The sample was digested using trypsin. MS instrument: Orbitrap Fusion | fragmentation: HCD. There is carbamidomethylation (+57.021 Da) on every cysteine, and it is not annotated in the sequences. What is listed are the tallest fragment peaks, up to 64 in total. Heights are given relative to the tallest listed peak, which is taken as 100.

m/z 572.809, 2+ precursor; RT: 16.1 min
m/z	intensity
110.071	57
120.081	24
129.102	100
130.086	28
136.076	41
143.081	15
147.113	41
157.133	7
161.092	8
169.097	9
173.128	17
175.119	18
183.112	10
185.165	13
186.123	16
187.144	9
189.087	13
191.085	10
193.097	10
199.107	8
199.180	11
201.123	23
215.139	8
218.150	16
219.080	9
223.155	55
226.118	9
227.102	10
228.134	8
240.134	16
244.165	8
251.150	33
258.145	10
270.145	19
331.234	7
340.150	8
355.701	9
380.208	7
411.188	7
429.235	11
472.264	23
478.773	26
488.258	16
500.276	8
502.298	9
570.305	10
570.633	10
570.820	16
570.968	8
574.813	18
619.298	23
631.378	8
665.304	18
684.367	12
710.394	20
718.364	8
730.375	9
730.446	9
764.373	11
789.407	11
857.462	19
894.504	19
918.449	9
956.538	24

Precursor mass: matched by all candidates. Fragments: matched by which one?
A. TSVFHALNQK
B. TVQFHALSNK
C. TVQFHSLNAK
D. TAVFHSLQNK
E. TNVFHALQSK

It's A: TSVFHALNQK. Count the b and y ions that match: 9 for A, 2 for B, 3 for C, 2 for D and 1 for E.

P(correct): 0.99
Fragment assignments:
* 129.102 = y1-18
* 110.071 = Imm-H
* 147.113 = y1
* 130.086 = y1-17
* 478.773 = y8^2
* 120.081 = Imm-F
* 956.538 = y8
* 710.394 = y6
* 270.145 = b3-18
* 857.462 = y7
* 189.087 = b2
* 429.235 = y7^2
* 258.145 = y2-17
* 355.701 = y6^2
* 502.298 = y4
* 161.092 = a2